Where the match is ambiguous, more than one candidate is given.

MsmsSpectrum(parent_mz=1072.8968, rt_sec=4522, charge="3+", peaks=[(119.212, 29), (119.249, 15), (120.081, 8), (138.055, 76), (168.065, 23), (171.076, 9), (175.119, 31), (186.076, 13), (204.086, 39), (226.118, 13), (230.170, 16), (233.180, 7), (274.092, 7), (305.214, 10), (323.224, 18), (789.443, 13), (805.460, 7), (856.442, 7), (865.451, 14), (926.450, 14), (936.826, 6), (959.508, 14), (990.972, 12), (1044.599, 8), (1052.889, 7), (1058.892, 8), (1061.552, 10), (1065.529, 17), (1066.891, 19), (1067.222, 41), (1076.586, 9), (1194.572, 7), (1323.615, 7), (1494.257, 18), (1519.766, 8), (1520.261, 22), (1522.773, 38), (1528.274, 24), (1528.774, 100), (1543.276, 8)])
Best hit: [TMTpro]-EK[TMTpro]LQEEMLQREEAENTLQSFR, 90%
Modified residues: a TMTpro tag on the N-terminus and a TMTpro tag on K2
Molecular formula: C125[13C]14H228N34[15N]4O46S
Theoretical neutral mass: 3215.6742 Da
Bond coverage: 8 of 20
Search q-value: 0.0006
Organism: Homo sapiens
Precursor neutral mass: 3215.669 Da
Order not shown by the fragments: E1-E5, M7-L8, Q9-R10, A13-E14, N15-F20
Assigned peaks:
mz,ion
120.081,F immonium
175.119,y1
305.214,intact tag
805.460,b8^2
865.451,y7
926.450,y15^2
990.972,y16^2
1065.529,y9
1066.891,parent-H2O^3
1067.222,parent-NH3^3
1076.586,b12^2
1194.572,y10
1323.615,y11

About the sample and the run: The sample was prepared from Homo sapiens. Protease used: trypsin. The measurements used Orbitrap Exploris 480 as the mass spectrometer and HCD for fragmentation.